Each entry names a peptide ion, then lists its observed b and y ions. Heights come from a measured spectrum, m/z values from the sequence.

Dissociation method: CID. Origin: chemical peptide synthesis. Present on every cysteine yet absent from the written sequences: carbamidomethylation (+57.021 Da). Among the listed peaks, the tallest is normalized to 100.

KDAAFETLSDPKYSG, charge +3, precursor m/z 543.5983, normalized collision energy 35
777.378[100] b14++
753.341[93] y7+
733.862[81] b13++
551.282[78] y5+
482.243[38] b9++
666.309[36] y6+
438.727[35] b8++
763.362[32] b7+
533.272[30] b5+
662.314[19] b6+
652.330[19] b12++
876.446[17] b8+
276.145[15] y5++
433.716[12] y8++
377.174[11] y7++
382.185[9] b7++
386.203[8] b4+
484.240[7] y9++
326.135[7] y3+
1078.505[6] b10+
693.333[5] y13++
454.230[5] y4+
333.658[4] y6++
866.425[3] y8+
163.071[3] y2+
750.846[2] y14++
315.166[2] b3+
963.478[2] b9+
267.140[1] b5++
967.473[1] y9+
622.296[1] y11++
244.129[1] b2+
588.283[1] b11++
1303.653[1] b12+
1096.516[1] y10+
1175.558[1] b11+

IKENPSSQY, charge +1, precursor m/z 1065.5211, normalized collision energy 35
884.447[100] b8+
581.257[91] y5+
756.389[29] b7+
695.299[24] y6+
952.437[13] y8+
485.272[11] b4+
669.357[10] b6+
582.325[9] b5+
824.342[5] y7+
397.172[4] y3+
484.204[3] y4+
371.229[2] b3+
310.140[1] y2+

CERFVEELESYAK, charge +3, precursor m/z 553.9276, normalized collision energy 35
597.288[100] y5+
532.247[87] b8++
475.705[76] b7++
468.245[61] y4+
710.372[54] y6+
411.184[46] b6++
692.318[28] b5+
950.404[27] b7+
821.361[24] b6+
839.415[23] y7+
534.266[22] y9++
346.663[19] b5++
757.335[19] b12++
355.690[17] y6++
968.457[15] y8+
593.250[14] b4+
484.732[10] y8++
685.851[10] y11++
381.213[10] y3+
446.182[8] b3+
640.285[7] b10++
420.211[6] y7++
290.081[6] b2+
218.150[6] y2+
297.129[3] b4++
299.148[3] y5++
223.594[3] b3++
750.372[2] y12++
1063.488[2] b8+
191.110[1] y3++
1192.530[1] b9+
1067.526[1] y9+

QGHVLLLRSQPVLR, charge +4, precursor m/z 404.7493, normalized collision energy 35
541.346[100] y9++
484.804[62] y8++
288.203[38] y2+
597.888[35] y10++
242.666[19] y4++
496.644[14] y13+++
566.833[9] b10++
268.153[9] b5++
387.271[9] y3+
306.527[7] b8+++
361.233[7] y9+++
378.224[6] b10+++
535.299[5] b5+
502.804[5] b9++
422.215[5] b4+
431.950[5] y11+++
175.119[4] y1+
647.422[4] y11++
323.146[4] b3+
323.538[4] y8+++
324.695[3] b6++
477.637[2] y12+++
648.383[1] b6+
211.611[1] b4++
335.538[1] b9+++
398.928[1] y10+++
186.087[1] b2+
350.211[1] y6++
381.237[1] b7++
443.598[1] b12+++
615.359[1] b11++
699.415[1] y6+
744.462[1] y13++
664.893[1] b12++
410.575[1] b11+++
612.383[1] y5+
459.288[1] b8++
194.139[1] y3++
144.605[1] y2++
761.467[1] b7+
968.600[1] y8+

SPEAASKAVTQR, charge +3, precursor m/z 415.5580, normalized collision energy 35
530.791[100] y10++
404.225[70] y3+
466.270[63] y9++
579.317[29] y11++
430.751[28] y8++
185.092[25] b2+
503.294[24] y4+
574.331[23] y5+
395.233[21] y7++
314.135[14] b3+
371.690[13] b8++
671.336[9] b7+
336.172[9] b7++
385.172[8] b4+
742.373[7] b8+
351.716[7] y6++
303.178[6] y2+
456.209[6] b5+
287.669[5] y5++
543.241[4] b6+
252.150[4] y4++
175.119[3] y1+
202.616[3] y3++
535.777[2] b11++
421.224[1] b9++
841.441[1] b9+
471.748[1] b10++
702.426[1] y6+
789.458[1] y7+
860.495[1] y8+
152.092[1] y2++
942.489[1] b10+
931.532[1] y9+

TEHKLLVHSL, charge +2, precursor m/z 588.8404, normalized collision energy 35
473.795[100] y8++
479.777[72] b8++
523.293[45] b9++
368.156[23] b3+
356.193[22] y3+
821.488[21] b7+
722.420[18] b6+
681.429[14] y6+
809.524[14] y7+
455.261[10] y4+
496.251[10] b4+
568.345[10] y5+
609.336[10] b5+
946.583[9] y8+
405.266[9] y7++
219.134[8] y2+
958.547[7] b8+
231.098[3] b2+
341.218[2] y6++
411.248[1] b7++
1045.579[1] b9+

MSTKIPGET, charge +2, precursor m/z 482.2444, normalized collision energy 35
403.182[100] y4+
561.307[84] b5+
422.715[52] b8++
745.409[52] y7+
844.423[50] b8+
832.441[48] y8+
644.361[27] y6+
516.266[22] y5+
448.222[20] b4+
219.080[15] b2+
416.724[10] y8++
658.359[6] b6+
715.381[5] b7+
320.127[5] b3+
249.108[3] y2+
373.208[2] y7++
358.194[2] b7++
329.683[1] b6++
306.130[1] y3+
281.157[1] b5++
224.615[1] b4++

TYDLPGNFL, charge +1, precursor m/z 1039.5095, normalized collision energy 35
547.287[100] y5+
908.415[25] b8+
660.372[12] y6+
761.346[10] b7+
775.398[3] y7+
493.229[2] b4+
380.145[2] b3+
590.282[1] b5+
647.304[1] b6+
938.462[1] y8+
393.213[1] y3+
450.235[1] y4+